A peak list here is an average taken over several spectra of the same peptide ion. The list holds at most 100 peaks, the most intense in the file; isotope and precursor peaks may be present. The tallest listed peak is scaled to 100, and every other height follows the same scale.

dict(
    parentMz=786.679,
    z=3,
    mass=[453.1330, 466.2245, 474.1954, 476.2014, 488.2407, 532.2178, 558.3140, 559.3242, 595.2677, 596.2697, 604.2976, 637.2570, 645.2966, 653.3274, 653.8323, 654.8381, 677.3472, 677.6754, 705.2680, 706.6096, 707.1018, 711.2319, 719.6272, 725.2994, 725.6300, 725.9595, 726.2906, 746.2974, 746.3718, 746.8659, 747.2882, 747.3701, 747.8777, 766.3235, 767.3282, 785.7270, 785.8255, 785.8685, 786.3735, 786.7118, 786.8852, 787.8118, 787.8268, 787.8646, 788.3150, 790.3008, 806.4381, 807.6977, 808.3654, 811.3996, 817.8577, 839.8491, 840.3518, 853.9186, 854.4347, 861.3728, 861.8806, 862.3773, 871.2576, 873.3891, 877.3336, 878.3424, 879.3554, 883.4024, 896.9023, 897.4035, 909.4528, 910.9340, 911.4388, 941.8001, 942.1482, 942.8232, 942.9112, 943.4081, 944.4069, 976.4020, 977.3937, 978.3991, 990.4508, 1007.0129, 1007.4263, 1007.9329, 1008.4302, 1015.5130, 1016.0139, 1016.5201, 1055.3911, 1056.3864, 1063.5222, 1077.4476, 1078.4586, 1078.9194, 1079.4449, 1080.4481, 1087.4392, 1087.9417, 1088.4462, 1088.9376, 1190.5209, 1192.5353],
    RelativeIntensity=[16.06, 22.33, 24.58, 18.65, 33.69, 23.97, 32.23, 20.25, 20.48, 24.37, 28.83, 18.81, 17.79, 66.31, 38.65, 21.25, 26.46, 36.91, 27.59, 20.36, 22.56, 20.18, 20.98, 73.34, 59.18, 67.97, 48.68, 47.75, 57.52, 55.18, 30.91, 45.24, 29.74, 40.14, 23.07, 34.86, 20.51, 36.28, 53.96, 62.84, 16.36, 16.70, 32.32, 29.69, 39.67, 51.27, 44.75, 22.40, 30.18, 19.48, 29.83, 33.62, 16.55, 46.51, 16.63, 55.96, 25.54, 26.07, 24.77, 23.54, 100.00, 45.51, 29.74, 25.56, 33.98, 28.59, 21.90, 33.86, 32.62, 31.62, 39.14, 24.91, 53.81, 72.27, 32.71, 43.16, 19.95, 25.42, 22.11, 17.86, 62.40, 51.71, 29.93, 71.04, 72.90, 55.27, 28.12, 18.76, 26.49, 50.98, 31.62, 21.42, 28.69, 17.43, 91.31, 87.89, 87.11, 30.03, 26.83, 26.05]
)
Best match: AIC[+57.0215]EYSSDEILTVMC[+57.0215]MGHNK
Reliability: secure
Calculated monoisotopic mass: 2357.0160 Da
Share of listed intensity explained: 43%
Bonds covered: 11 of 19
Residues the ladder does not order: A1-I2, S7-E9, C15-K20
Fragment matches:
int C[+57.0215]EY	453.1330
b4+	474.1954
b5+	637.2570
y18+++	725.2994
y18+++ 13C	725.6300
y18+++ 13C2	725.9595
y18+++ 13C3	726.2906
y6+	746.2974
y6+ 13C	747.2882
y14++	817.8577
y15++	861.3728
y15++ 13C	861.8806
y15++ 13C2	862.3773
y7+	877.3336
y7+ 13C	878.3424
y7+ 13C2	879.3554
y16++	942.9112
y16++ 13C	943.4081
y8+	976.4020
y8+ 13C	977.3937
y17++	1007.4263
y17++ 13C	1007.9329
y17++ 13C2	1008.4302
b9+	1055.3911
b9+ 13C	1056.3864
y9+	1077.4476
y9+ 13C	1078.4586
y18-NH3++	1078.9194
y9+ 13C2	1079.4449
y9+ 13C3	1080.4481
y18++	1087.4392
y18++ 13C	1087.9417
y18++ 13C2	1088.4462
y18++ 13C3	1088.9376
y10+	1190.5209

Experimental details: Sample origin: Zea mays. Frag. method: CID.